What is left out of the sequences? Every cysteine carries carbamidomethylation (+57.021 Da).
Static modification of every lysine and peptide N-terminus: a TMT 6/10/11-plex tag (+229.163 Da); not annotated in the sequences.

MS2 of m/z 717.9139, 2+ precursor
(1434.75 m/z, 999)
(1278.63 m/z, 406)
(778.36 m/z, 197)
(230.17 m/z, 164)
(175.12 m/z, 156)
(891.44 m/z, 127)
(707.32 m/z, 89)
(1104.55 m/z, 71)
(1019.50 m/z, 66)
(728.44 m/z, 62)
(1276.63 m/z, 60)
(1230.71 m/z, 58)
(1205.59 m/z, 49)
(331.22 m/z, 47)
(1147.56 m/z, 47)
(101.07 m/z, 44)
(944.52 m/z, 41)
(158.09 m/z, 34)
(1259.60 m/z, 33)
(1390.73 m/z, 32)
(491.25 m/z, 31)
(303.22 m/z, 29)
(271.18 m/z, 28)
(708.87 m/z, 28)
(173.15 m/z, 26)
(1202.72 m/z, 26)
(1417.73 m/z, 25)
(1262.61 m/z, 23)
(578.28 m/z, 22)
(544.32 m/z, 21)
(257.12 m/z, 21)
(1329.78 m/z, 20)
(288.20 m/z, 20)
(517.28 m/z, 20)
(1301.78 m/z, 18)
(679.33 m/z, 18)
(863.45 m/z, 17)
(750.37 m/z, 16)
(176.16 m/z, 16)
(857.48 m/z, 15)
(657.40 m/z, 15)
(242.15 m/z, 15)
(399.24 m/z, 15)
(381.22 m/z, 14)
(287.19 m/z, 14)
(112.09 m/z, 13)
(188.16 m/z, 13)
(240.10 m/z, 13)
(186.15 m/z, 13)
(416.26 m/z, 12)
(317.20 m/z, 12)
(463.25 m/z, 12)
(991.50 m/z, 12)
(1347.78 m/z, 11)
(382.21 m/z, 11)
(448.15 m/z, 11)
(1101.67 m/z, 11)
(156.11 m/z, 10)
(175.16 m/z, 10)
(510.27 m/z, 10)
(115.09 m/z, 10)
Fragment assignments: {"317.20": "b1 +S", "517.28": "b3 +AE", "1101.67": "b6 +LNK", "1230.71": "b7 +E", "1329.78": "b8 +V", "1202.72": "a7", "1301.78": "a8", "230.17": "tag ion"}
Call: SAELNKEVS [55%]
Neutral mass: 1433.813 Da

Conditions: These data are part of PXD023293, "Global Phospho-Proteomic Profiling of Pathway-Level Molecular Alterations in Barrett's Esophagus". The biological material was derived from Homo sapiens. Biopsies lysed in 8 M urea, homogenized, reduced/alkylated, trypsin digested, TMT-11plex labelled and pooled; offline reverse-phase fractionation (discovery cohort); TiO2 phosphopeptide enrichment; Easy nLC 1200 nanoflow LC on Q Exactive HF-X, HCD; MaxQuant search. The sample was digested using trypsin. Recorded on Q Exactive HF-X. Charge deconvolution was applied to those fragments whose charge was readable.